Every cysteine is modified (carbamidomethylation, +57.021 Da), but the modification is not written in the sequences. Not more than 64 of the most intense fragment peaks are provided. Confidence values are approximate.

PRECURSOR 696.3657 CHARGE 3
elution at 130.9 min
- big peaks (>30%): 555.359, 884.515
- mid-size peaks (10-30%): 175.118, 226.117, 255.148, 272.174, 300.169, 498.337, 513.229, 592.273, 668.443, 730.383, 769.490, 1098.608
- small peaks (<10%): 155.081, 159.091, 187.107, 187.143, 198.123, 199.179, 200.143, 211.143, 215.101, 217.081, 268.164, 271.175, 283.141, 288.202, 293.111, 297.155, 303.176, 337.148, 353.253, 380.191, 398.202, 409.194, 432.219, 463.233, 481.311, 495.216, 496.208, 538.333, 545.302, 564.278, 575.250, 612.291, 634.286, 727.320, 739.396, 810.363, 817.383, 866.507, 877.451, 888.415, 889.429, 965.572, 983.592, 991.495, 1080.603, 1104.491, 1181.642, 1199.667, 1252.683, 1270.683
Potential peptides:
1. WLYEPQATDVDTLGPLIR, probability 0.99
Chemical formula: C96H147N23O29 | Monoisotopic mass: 2086.0735 Da | Cleavages seen: 14 of 17 | Neutral mass: 2086.075 Da
Annotated peaks:
y5: 555.359
y8: 884.515
y7: 769.490
y6: 668.443
y4: 498.337
a2: 272.174
int(PQATD): 513.229
int(PQ): 226.117
b2: 300.169
y1: 175.118
b4: 592.273
y10: 1098.608
imm(W): 159.091
y9: 983.592
int(PQA): 297.155
b3: 463.233
y8-H2O: 866.507
y5-NH3: 538.333
b9: 1104.491
b6: 817.383
int(TD): 217.081
int(LGP): 268.164
y11: 1199.667
int(DV-CO): 187.107
y11-H2O: 1181.642
y12-H2O: 1252.683
b7: 888.415
y2-NH3: 271.175
int(YE): 293.111
int(GP): 155.081
y14-H2O++: 739.396
int(PQATDV): 612.291
y12: 1270.683
y4-NH3: 481.311
a4: 564.278
y9-H2O: 965.572
int(PQAT): 398.202
y10-H2O: 1080.603
y2: 288.202
int(PQ-CO): 198.123
int(DV): 215.101
int(PL): 211.143

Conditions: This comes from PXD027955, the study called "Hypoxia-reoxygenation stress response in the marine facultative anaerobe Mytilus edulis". Sample source (organism): Mytilus edulis. The sample: material: digestive gland mitochondria; extract: phosphoprotein enrichment; treatment: normoxic control. The digesting enzyme was trypsin. The mass spectrometer used for acquisition was Q Exactive.